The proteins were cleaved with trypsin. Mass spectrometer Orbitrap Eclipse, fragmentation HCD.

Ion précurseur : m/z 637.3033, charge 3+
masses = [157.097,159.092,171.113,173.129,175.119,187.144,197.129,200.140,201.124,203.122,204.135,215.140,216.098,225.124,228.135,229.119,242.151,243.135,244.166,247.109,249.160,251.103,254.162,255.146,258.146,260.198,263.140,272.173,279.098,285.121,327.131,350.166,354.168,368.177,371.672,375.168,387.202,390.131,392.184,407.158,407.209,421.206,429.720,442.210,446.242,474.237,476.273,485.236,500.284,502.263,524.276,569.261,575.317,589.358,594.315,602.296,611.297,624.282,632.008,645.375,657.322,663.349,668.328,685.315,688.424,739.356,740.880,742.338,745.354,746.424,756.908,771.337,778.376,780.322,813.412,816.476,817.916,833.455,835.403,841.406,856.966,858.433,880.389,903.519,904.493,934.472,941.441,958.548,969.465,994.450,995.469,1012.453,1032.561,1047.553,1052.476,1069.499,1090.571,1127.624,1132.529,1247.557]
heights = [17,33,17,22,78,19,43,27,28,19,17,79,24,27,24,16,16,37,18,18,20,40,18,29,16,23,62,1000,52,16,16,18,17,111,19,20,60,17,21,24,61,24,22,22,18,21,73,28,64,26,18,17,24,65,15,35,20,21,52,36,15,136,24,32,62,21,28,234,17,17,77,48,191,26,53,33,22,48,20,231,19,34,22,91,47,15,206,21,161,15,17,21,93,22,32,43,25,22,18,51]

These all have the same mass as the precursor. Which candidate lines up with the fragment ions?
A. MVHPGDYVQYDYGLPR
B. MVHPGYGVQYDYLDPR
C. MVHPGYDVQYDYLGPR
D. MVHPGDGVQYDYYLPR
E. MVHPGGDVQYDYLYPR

B, i.e. MVHPGYGVQYDYLDPR. The counts of b and y ions that match are 3 for A, 19 for B, 4 for C, 3 for D and 3 for E.

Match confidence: 99%
Fragment assignments:
ion	m/z
y1	175.119
y2	272.173
y3	387.202
y4	500.284
y5	663.349
y6	778.376
y7	941.441
y8	1069.499
b3	368.177
b6	685.315
b7	742.338
b7^2+	371.672
b8	841.406
b8^2+	421.206
b9	969.465
b9^2+	485.236
b10	1132.529
b11	1247.557
b11^2+	624.282
y2-H2O	254.162
y2-NH3	255.146
y8-NH3	1052.476
b3-H2O	350.166
a2	203.122
a6	657.322
a8	813.412
int. GV	157.097
int. VQ-CO	200.140
int. LD-CO	201.124
int. VQ	228.135
int. LD	229.119
int. YD-CO	251.103
int. YD	279.098
int. PGYG	375.168
int. DYL	392.184
int. QYD	407.158
int. PGYGV	474.237
int. PGYGVQ	602.296